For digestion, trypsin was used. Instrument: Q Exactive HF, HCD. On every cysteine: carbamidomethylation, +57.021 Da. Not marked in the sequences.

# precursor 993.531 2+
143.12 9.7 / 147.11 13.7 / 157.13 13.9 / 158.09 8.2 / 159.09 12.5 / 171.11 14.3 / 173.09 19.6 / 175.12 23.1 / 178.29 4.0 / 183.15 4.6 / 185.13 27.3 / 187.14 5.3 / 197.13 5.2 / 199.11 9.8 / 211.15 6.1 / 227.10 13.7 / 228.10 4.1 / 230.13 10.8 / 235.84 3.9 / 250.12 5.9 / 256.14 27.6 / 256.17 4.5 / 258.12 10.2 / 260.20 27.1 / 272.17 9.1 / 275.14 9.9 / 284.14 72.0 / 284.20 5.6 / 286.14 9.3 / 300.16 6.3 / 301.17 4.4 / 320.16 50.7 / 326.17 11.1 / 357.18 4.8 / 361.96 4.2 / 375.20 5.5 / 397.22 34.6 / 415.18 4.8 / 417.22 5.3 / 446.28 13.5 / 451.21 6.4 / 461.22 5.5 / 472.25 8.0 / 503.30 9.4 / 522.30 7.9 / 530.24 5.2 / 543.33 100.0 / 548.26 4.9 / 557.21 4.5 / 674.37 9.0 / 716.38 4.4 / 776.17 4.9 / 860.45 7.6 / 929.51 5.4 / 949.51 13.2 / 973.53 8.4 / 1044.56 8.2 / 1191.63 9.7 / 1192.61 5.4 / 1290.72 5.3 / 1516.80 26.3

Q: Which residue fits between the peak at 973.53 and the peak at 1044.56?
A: The peaks are 71.03 apart, matching alanine (A) with residue mass 71.04.

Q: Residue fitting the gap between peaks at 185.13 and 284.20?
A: The gap equals 99.07 and corresponds to valine (V), which has a residue mass of 99.07.

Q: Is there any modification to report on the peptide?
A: No, there is none to report.

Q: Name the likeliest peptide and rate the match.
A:
1. LAVADPEVFALIEDEKAR	firm

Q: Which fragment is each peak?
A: 185.13 b2 | 1516.80 y13 | 175.12 y1 | 157.13 a2 | 1191.63 y10 | 503.30 y4 | 973.53 y8 | 1044.56 y9 | 158.09 y1-NH3 | 860.45 y7 | 284.20 b3 | 1290.72 y11